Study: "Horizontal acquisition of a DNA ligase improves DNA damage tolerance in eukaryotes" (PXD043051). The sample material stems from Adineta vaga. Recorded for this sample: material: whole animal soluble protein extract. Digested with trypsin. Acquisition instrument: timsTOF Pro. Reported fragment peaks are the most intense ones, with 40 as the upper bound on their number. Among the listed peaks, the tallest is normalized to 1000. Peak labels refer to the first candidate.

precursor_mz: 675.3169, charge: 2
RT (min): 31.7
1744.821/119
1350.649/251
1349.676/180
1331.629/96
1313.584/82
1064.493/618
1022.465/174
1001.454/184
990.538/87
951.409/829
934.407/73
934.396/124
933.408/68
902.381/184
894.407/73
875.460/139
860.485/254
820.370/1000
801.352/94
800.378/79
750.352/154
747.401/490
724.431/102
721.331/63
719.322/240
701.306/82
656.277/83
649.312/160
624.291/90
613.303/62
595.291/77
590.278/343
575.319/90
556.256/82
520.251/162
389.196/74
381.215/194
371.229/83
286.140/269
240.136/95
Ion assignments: 590.28: y5 | 719.32: y6 +E | 820.37: y7 +T | 951.41: y8 +M | 1064.49: y9 +L | 286.14: b3 +EGV | 701.31: y6-H2O | 381.22: b4-H2O | 613.30: b6-H2O
First choice: EGVLMTEAEENK - 0.90
Modifications: none; Elemental formula: C55H92N14O23S; Monoisotopic mass: 1348.6180 Da; Precursor error: +0.9 ppm; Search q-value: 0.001; Observed mass: 1348.619 Da
Likely also present: DYPNHQFVAGGSTQNTMR (3+), giving 649.31: y5 | 750.35: y6 | 894.41: y8 | 902.38: b7 | 1001.45: b8 | 1022.47: y10 | 1744.82: y16